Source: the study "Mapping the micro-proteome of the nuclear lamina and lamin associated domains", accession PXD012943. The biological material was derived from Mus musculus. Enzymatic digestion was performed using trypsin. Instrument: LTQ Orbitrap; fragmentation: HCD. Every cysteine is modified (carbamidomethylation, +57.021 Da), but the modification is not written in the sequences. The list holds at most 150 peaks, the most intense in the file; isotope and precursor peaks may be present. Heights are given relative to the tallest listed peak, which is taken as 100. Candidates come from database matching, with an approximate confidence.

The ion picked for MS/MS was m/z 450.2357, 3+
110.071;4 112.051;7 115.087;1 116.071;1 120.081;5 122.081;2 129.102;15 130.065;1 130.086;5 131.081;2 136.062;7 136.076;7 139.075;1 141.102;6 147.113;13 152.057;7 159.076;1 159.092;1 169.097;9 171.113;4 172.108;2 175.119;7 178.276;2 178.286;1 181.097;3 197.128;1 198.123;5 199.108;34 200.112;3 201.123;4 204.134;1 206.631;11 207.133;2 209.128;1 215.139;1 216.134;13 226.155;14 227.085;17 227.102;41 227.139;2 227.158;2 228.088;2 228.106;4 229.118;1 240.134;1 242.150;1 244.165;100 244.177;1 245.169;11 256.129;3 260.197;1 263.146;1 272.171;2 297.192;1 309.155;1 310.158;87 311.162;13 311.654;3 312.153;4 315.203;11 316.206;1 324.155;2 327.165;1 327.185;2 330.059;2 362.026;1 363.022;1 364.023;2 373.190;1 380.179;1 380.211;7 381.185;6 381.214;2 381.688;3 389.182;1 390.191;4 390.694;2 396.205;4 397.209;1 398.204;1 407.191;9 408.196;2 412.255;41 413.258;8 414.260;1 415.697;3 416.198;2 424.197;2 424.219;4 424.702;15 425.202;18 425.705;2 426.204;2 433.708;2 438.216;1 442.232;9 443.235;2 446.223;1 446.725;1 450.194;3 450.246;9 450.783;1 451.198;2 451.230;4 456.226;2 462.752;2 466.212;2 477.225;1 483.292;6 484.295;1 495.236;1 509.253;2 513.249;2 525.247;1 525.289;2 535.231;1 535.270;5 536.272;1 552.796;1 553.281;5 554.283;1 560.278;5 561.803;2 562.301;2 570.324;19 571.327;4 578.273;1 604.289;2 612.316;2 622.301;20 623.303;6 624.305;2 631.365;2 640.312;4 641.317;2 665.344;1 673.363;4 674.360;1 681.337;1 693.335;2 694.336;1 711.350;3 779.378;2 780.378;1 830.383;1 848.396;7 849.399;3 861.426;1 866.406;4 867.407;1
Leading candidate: PEPTK(+226.08)SAPAPK (0.90)
Modifications: biotinylation on K5; Explained intensity: 57%; Bond coverage: 9 of 10; Source protein: Histone H2B type 1-M (H2bc14, P10854); Position in protein: 2-12; Organism: Mus musculus; Neutral mass: 1347.685 Da
Peak annotations: 147.113 (y1), 244.165 (y2), 315.203 (y3), 412.255 (y4), 206.631 (y4^2), 483.292 (y5), 242.150 (y5^2), 570.324 (y6), 462.752 (y7^2), 561.803 (y9^2), 227.102 (b2), 324.155 (b3), 425.202 (b4), 779.378 (b5), 390.191 (b5^2), 866.406 (b6), 433.708 (b6^2), 129.102 (y1-18), 130.086 (y1-17), 226.155 (y2-18), 227.139 (y2-17), 297.192 (y3-18), 552.796 (y9-18^2), 407.191 (b4-18), 381.185 (b5-18^2), 848.396 (b6-18), 424.702 (b6-18^2), 199.108 (a2), 397.209 (a4), 131.081 (internal-SA-28), 141.102 (internal-AP-28), 159.076 (internal-SA), 169.097 (internal-AP), 240.134 (internal-APA), 256.129 (internal-SAP), 327.165 (internal-SAPA), 438.216 (internal-TK(+226.08)-18), 456.226 (internal-TK(+226.08)), 495.236 (internal-K(+226.08)SA-18), 513.249 (internal-K(+226.08)SA), 535.270 (internal-PTK(+226.08)-18), 553.281 (internal-PTK(+226.08)), 640.312 (internal-PTK(+226.08)S), 711.350 (internal-PTK(+226.08)SA), 200.112 (a2 M+1), 207.133 (y4^2 M+1), 245.169 (y2 M+1), 316.206 (y3 M+1), 381.688 (b5-18^2 M+1), 390.694 (b5^2 M+1), 408.196 (b4-18 M+1), 413.258 (y4 M+1), 414.260 (y4 M+2), 426.204 (b4 M+1), 484.295 (y5 M+1), 536.272 (internal-PTK(+226.08)-18 M+1), 554.283 (internal-PTK(+226.08) M+1), 562.301 (y9^2 M+1), 571.327 (y6 M+1), 641.317 (internal-PTK(+226.08)S M+1), 780.378 (b5 M+1), 849.399 (b6-18 M+1), 867.407 (b6 M+1)